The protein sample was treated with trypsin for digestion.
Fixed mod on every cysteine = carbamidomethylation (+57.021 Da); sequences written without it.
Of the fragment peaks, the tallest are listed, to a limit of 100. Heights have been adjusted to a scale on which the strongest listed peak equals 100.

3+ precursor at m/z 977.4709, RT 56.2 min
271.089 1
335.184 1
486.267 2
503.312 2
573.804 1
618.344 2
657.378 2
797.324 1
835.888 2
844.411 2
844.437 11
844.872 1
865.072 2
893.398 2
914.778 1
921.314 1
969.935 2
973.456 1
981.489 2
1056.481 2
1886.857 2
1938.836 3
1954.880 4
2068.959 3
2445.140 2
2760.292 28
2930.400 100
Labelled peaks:
- 503.312: y4
- 618.344: y5 +D
- 844.437: y7 +PE
- 1056.481: y19++
- 2445.140: y22 +GIY
- 2760.292: y25 +PAF
- 486.267: b5
- 835.888: b16++
- 893.398: b17++ +D
- 1886.857: b18 +T
- 2068.959: b20-H2O
- 2930.400: p
Best match: GLPAFGIYGHDVQEADDTSIPEDVKEK - high
Chemical formula: C129H196N32O46
Precursor error: -2.5 ppm
Cleavages seen: 9 of 26
Residues the ladder does not order: G1-L2, P3-F5, G6-Y8, G9-D16, S19-I20, P21-E22, V24-K27